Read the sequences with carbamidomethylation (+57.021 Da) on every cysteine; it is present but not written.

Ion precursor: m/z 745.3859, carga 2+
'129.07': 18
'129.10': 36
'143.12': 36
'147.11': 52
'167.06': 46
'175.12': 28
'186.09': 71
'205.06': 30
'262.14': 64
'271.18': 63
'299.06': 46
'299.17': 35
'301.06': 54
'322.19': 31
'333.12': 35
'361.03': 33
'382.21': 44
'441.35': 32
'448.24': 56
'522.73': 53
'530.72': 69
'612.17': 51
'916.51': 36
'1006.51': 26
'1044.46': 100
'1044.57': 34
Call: GAGLM[Oxidation]GAGIAQVSVDK
P(correct): 99%
Other possibilities: nothing close
PTMs: oxidation on M5
Monoisotopic mass: 1488.7606 Da
Share of listed intensity explained: 46%
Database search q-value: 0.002
Protein match: Trifunctional enzyme subunit alpha, mitochondrial (Hadha, Q64428)
Location: 368-383
Species: Rattus norvegicus
Order not shown by the fragments: G1-A2, G6-A7, G8-V12, S13-V14
Fragment ions: 129.07 -> b_2, 129.10 -> y_1-H2O, 147.11 -> y_1, 186.09 -> b_3, 262.14 -> y_2, 271.18 -> a_4, 299.17 -> b_4, 333.12 -> int(M[Oxidation]GAG), 382.21 -> b_5-CH4SO, 448.24 -> y_4, 916.51 -> y_9, 1044.57 -> y_11

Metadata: Species of origin: Rattus norvegicus. Conditions of this sample: method: nanoLC-MS/MS, data-dependent acquisition, label-free. Proteolysis: trypsin.